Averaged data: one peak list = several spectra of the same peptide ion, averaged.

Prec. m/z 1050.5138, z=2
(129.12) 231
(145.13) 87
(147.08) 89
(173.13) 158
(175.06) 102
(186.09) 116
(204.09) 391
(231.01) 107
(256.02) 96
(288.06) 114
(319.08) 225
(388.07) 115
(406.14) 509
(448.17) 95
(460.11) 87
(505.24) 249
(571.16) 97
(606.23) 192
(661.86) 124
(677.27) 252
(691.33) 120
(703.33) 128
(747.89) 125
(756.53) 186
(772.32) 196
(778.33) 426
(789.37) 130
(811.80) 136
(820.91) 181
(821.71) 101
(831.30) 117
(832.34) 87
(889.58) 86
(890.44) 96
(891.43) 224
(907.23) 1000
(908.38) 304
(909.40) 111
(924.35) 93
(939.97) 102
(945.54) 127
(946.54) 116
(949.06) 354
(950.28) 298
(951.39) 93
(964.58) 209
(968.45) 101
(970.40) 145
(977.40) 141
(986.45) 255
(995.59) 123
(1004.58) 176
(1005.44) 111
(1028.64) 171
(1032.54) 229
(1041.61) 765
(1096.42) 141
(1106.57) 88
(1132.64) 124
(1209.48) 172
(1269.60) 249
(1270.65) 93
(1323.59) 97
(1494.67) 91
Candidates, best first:
* TADGDEGGKHQLITATVSDGK [near certain]
Share of listed intensity explained: 68% | Residues the ladder does not order: T1-A2, G4-D5, G7-K9
Marked peaks: 129.12 y1-H2O | 145.13 a2 | 147.08 y1 | 173.13 b2 | 186.09 y2-H2O | 204.09 y2 | 288.06 b3 | 319.08 y3 | 406.14 y4 | 460.11 b5 | 505.24 y5 | 571.16 b6-H2O | 606.23 y6 | 661.86 b13^2 | 677.27 y7 | 756.53 y15^2 | 778.33 y8 | 820.91 y16^2 | 831.30 b9 | 891.43 y9 | 907.23 y18^2 | 949.06 b19^2 | 964.58 y19^2 | 968.45 b10 | 977.40 b20^2 | 986.45 y10-H2O | 1004.58 y10 | 1005.44 y10+i | 1041.61 p-H2O^2 | 1096.42 b11 | 1132.64 y11 | 1209.48 b12 | 1269.60 y12 | 1270.65 y12+i | 1494.67 b15

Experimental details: Sample species: Zea mays. Fragmentation: HCD. MS2 resolution: low (0.5 m/z tolerance).